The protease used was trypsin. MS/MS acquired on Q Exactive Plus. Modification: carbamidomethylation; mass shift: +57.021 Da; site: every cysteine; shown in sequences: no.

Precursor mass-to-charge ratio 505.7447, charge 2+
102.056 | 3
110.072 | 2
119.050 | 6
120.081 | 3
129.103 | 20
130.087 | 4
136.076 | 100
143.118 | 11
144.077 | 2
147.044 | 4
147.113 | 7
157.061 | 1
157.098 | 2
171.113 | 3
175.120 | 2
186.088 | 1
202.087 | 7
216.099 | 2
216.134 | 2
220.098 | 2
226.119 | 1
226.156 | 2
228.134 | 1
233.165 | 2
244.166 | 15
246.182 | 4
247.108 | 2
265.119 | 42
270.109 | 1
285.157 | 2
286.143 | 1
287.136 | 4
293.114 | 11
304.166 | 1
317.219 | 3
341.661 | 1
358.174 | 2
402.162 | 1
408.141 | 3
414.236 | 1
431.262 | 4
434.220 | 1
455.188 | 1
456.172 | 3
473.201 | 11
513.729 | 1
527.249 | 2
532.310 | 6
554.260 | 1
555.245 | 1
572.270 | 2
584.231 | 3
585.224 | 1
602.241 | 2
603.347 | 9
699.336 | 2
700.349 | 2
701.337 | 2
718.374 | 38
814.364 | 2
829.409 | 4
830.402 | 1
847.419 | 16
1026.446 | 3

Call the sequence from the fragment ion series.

Since the precursor at m/z 505.7447 has charge 2+, its neutral mass is 1009.475 Da.

Take water plus a proton (19.018) as the start and read the y series from the C-terminus:
y1 147.113: +128.095 = K
y2 246.182: +99.069 = V
y3 317.219: +71.037 = A
y4 431.262: +114.043 = N
y5 532.310: +101.048 = T
y6 603.347: +71.037 = A
y7 718.374: +115.027 = D
y8 847.419: +129.045 = E
Interval from the last y ion to the full peptide (MH+): 163.06 = Y

The b series is read from the N-terminus and starts from a proton (1.007):
b2 293.114: +292.107 = a mass that would fit E + Y
b3 408.141: +115.027 = D

Record: peptide YEDATNAVK, matched; mass 1009.472 Da, calculated.

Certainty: very high
Assignments:
| m/z | ion |
|---|---|
| 147.11 | y1 |
| 246.18 | y2 |
| 317.22 | y3 |
| 431.26 | y4 |
| 216.13 | y4 2+ |
| 532.31 | y5 |
| 603.35 | y6 |
| 718.37 | y7 |
| 847.42 | y8 |
| 293.11 | b2 |
| 408.14 | b3 |
| 129.10 | y1-H2O |
| 130.09 | y1-NH3 |
| 414.24 | y4-NH3 |
| 829.41 | y8-H2O |
| 265.12 | a2 |
| 143.12 | internal AV-CO |
| 171.11 | internal AV |
| 186.09 | internal NA |
| 216.10 | internal TN |
| 285.16 | internal NAV |
| 287.14 | internal ATN |
| 358.17 | internal ATNA |
| 402.16 | internal DATN |
| 102.06 | imm E |
| 136.08 | imm Y |